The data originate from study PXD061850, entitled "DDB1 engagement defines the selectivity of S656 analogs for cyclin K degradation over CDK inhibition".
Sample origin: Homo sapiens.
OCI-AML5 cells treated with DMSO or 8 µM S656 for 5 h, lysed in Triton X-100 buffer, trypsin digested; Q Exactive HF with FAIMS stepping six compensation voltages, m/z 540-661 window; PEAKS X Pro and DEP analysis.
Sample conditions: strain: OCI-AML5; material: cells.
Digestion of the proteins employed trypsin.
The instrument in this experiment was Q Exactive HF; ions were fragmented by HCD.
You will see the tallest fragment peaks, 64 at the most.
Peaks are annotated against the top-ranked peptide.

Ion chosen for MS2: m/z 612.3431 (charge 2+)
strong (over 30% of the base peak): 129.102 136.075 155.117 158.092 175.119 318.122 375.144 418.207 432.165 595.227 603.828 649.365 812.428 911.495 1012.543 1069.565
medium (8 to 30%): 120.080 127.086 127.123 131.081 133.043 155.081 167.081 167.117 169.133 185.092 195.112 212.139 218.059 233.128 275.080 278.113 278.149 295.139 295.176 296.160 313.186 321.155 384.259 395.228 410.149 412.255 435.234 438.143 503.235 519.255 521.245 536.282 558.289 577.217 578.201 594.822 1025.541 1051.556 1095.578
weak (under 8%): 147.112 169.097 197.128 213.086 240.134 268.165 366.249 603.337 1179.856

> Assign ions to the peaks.
m/z 175.119: y1 +R
m/z 435.234: y3 +PY
m/z 536.282: y4 +T
m/z 649.365: y5 +L
m/z 812.428: y6 +Y
m/z 911.495: y7 +V
m/z 1012.543: y8 +T
m/z 1069.565: y9 +G
m/z 155.117: b1 +[Delta:H(2)C(2)]-K
m/z 212.139: b2 +G
m/z 313.186: b3 +T
m/z 412.255: b4 +V
m/z 395.228: b7^2 +YLT
m/z 158.092: y1-17
m/z 321.155: y2-17
m/z 418.207: y3-17
m/z 519.255: y4-17
m/z 1051.556: y9-18
m/z 195.112: b2-17
m/z 295.176: b3-18
m/z 296.160: b3-17
m/z 558.289: b5-17
m/z 127.123: a1
m/z 384.259: a4
m/z 603.337: parent-18^2
m/z 603.828: parent-17^2
m/z 136.075: immonium Y

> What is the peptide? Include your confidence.
[Delta:H(2)C(2)]-KGTVYLTPYR
Match confidence: 90%

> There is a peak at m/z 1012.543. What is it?
Ion: y8. m/z: 1012.543. Corresponds to the last 8 residues (TVYLTPYR), charge 1+.